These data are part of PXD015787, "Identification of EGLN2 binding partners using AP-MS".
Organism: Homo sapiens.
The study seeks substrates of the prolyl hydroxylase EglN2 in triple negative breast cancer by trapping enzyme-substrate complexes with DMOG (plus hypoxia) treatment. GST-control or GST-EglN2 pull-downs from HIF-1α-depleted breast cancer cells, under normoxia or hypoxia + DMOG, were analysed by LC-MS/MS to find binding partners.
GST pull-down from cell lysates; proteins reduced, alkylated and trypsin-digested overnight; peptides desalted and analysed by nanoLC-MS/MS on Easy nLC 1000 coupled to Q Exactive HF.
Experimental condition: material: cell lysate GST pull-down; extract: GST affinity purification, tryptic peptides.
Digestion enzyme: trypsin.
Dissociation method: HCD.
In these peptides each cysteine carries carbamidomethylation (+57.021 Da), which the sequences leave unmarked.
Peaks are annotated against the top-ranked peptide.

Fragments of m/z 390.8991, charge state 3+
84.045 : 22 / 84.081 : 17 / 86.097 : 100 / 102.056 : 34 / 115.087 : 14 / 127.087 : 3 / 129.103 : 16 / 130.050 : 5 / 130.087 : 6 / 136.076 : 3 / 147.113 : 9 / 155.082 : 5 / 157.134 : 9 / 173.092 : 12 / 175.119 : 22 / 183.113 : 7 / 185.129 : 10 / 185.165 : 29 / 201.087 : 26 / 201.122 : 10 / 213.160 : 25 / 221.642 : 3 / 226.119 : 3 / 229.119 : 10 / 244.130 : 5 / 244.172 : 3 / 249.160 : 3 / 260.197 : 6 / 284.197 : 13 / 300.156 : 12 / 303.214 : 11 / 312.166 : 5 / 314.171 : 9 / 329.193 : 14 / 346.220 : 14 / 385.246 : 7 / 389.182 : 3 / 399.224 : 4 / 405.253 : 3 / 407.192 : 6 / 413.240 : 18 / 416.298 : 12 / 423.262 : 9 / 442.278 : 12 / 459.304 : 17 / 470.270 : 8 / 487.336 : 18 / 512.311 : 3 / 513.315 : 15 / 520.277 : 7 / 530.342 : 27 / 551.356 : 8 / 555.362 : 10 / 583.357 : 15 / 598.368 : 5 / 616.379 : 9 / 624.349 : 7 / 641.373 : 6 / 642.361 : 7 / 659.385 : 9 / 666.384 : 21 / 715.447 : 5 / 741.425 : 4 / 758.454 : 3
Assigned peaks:
m/z 175.119: y1 +R
m/z 346.220: y2 +K[+43.0058]
m/z 459.304: y3 +L
m/z 530.342: y4 +A
m/z 659.385: y5 +E
m/z 758.454: y6 +V
m/z 213.160: b2 +VL
m/z 284.197: b3 +A
m/z 413.240: b4 +E
m/z 512.311: b5 +V
m/z 329.193: y2-NH3
m/z 442.278: y3-NH3
m/z 221.642: y3-NH3^2+
m/z 513.315: y4-NH3
m/z 641.373: y5-H2O
m/z 642.361: y5-NH3
m/z 741.425: y6-NH3
m/z 185.165: a2
m/z 385.246: a4
m/z 157.134: LA-CO internal
m/z 173.092: AE-CO internal
m/z 185.129: LA internal
m/z 201.087: AE internal
m/z 201.122: EV-CO internal
m/z 229.119: EV internal
m/z 300.156: AEV internal
m/z 314.171: LAE internal
m/z 84.045: imm E-H2O
m/z 86.097: imm L/I
m/z 102.056: imm E
Ranking:
- VLAEVEALK[+43.0058]R (prob. 0.90)
Modified residues: carbamylation on K9
Formula: C51H91N15O16
Share of listed intensity explained: 65%
Bond coverage: 8 of 9
Taxon: Homo sapiens
Measured neutral mass: 1169.675 Da
Order not shown by the fragments: V1-L2